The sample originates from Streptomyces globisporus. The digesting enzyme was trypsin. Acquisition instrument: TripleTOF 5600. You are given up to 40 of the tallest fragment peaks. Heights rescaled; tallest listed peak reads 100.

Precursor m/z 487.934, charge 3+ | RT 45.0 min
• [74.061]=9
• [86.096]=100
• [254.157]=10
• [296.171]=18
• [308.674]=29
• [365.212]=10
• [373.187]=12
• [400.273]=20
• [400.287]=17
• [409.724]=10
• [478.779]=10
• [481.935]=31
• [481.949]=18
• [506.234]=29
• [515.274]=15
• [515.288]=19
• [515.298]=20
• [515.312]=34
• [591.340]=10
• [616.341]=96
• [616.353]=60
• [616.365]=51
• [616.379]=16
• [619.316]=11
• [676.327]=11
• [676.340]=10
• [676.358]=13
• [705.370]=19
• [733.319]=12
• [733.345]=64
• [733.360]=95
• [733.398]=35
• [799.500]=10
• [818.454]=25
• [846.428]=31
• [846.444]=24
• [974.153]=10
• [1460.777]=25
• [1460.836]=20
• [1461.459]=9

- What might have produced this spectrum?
  AYRDLGGLTDRPK
Conf.: almost certain

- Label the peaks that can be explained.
  86.096 immonium L/I | 616.341 y5 | 733.360 b7 | 506.234 b4 | 308.674 y5^2 | 818.454 a8 | 846.444 b8 | 515.298 y4 | 705.370 a7 | 619.316 b5 | 365.212 y6^2 | 478.779 y9^2 | 676.340 b6 | 74.061 y1^2